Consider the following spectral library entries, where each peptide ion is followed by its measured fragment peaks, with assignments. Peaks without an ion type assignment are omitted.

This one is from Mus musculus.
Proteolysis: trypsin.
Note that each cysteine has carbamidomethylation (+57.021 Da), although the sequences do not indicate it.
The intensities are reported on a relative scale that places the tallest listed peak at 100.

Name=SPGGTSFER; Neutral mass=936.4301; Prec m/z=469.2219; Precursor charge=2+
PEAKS
(102.055, 3) = immonium E
(120.081, 3) = immonium F
(127.087, 4) = PG-CO internal
(155.081, 7) = PG internal
(157.097, 42) = a2
(158.092, 4) = y1-NH3
(175.119, 26) = y1
(185.092, 16) = b2
(212.102, 5) = PGG internal
(224.103, 6) = b3-H2O
(242.113, 4) = b3
(425.706, 48) = y8²⁺
(451.223, 3) = y3
(538.262, 14) = y4
(639.307, 7) = y5
(696.330, 24) = y6
(735.341, 7) = y7-H2O
(736.328, 3) = y7-NH3
(753.352, 100) = y7
(850.397, 5) = y8
Posterior probability: 99%

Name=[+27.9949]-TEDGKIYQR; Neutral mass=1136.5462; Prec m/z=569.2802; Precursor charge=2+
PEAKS
(102.055, 24) = a1
(130.050, 15) = b1
(136.075, 7) = immonium Y
(175.119, 41) = y1
(186.124, 28) = GK internal
(231.097, 6) = a2
(241.082, 15) = b2-H2O
(259.092, 20) = b2
(286.150, 6) = y2-NH3
(301.150, 7) = DGK internal
(303.178, 14) = y2
(374.120, 8) = b3
(382.724, 35) = y6²⁺
(440.238, 22) = y7²⁺
(466.240, 77) = y3
(495.753, 6) = y8-H2O²⁺
(560.277, 26) = prec-H2O²⁺
(579.325, 100) = y4
(654.309, 7) = b6-H2O
(672.317, 9) = b6
(707.423, 17) = y5
(764.442, 45) = y6
(879.469, 32) = y7
Posterior probability: 85%